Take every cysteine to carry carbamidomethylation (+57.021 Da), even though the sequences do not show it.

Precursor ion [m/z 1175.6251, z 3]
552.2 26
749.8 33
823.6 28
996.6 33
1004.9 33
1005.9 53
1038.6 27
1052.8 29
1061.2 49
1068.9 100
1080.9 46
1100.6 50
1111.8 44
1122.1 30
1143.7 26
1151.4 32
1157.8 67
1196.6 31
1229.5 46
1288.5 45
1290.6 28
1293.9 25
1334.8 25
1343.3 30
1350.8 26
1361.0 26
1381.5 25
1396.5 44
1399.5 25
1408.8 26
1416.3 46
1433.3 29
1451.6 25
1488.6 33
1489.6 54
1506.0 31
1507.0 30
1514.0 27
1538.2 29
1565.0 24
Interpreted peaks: no assignments
Rank 1: none found

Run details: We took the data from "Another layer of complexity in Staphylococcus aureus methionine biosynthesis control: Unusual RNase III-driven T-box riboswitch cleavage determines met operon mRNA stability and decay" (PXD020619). organism=Staphylococcus aureus subsp. aureus str. Newman. Conditions of this sample: strain: Newman; material: cells; medium: chemically defined medium without methionine; treatment: methionine addition after methionine deprivation; dose: 10 mM methionine. The digest was prepared with trypsin. The fragment scans are low resolution (about ±0.5 m/z).